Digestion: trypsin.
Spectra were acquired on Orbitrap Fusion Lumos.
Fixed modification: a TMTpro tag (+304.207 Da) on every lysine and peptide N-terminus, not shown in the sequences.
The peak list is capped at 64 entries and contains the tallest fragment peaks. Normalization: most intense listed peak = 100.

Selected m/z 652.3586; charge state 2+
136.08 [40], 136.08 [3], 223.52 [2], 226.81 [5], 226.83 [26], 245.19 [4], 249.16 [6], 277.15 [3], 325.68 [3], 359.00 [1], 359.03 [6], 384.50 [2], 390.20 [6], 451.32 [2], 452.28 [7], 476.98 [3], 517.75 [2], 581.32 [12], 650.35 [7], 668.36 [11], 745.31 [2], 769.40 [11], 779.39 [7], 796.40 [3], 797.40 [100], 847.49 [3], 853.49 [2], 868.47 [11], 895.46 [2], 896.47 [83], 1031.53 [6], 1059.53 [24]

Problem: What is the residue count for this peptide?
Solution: 8 amino acid residues.

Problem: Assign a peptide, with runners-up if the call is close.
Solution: FESEVYIL
ID confidence: high, 99%
Other candidates: none

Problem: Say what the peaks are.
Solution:
136.08,imm(Y)
245.19,y2
249.16,int YI-CO
277.15,int YI
452.28,b1
581.32,b2
650.35,b3-H2O
668.36,b3
769.40,a4
779.39,b4-H2O
797.40,b4
868.47,a5
896.47,b5
1031.53,a6
1059.53,b6

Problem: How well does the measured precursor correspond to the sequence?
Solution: We calculate m/z 652.3589, so the error is -0.4 ppm.

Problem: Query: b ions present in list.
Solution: b1, b2, b3, b4, b5 and b6.

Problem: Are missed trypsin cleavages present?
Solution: No.